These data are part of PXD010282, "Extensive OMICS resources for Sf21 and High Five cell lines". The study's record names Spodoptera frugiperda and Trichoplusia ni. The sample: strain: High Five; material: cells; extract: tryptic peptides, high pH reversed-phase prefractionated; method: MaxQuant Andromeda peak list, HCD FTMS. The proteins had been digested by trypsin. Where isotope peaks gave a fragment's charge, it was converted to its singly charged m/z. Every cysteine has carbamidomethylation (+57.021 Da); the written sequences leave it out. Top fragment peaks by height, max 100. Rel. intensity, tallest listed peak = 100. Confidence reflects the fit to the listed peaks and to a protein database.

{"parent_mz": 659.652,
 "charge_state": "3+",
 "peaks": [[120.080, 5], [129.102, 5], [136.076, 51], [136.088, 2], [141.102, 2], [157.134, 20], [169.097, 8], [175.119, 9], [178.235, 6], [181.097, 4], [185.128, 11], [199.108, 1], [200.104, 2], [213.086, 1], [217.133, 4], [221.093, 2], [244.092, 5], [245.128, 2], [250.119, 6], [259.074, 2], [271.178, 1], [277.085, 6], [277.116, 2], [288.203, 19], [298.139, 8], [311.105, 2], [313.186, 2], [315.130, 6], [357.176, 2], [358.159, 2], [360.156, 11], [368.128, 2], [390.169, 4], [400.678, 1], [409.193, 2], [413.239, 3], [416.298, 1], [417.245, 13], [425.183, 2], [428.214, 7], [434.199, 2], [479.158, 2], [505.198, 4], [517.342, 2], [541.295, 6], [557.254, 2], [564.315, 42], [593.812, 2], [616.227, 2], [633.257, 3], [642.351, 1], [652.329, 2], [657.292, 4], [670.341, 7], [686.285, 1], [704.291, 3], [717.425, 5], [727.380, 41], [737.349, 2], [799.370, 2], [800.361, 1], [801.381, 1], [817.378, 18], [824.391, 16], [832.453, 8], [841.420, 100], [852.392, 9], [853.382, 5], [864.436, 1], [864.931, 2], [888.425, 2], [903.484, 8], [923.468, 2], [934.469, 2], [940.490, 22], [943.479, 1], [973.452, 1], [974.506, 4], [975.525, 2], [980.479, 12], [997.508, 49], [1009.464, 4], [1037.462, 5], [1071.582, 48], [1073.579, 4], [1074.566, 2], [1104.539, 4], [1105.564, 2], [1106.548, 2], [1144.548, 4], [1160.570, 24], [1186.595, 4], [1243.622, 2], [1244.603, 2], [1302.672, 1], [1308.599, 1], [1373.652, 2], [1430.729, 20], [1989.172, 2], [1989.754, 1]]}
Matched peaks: y1 +R (175.119) | y2 +I (288.203) | y3 +E (417.245) | y4 +F (564.315) | y5 +Y (727.380) | y6 +N (841.420) | y7 +V (940.490) | y8 +G (997.508) | y9 +Y (1160.570) | b2 +IA (185.128) | b3 +Q (313.186) | b4 +D (428.214) | b5 +L (541.295) | b6 +E (670.341) | b7 +M(ox) (817.378) | b9 +YG (1037.462) | y2-NH3 (271.178) | y6-NH3 (824.391) | y7-NH3 (923.468) | y8-NH3 (980.479) | b6-H2O (652.329) | b7-H2O (799.370) | a2 (157.134) | a6 (642.351) | a9 (1009.464) | AQ internal (200.104) | YG internal (221.093) | QD internal (244.092) | EM(ox)-H2O internal (259.074) | EM(ox) internal (277.085) | M(ox)Y internal (311.105) | AQD internal (315.130) | QDL internal (357.176) | DLE internal (358.159) | M(ox)YG internal (368.128) | LEM(ox) internal (390.169) | NYF internal (425.183) | DLEM(ox) internal (505.198) | immonium F (120.080) | immonium Y (136.076)
Rank 1: IAQDLEM(ox)YGVNYFEIR
Match probability: 99%
Modifications: oxidation on M7; Formula: C89H133N21O28S; Monoisotopic mass: 1975.9350 Da; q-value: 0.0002; Neutral mass: 1975.934 Da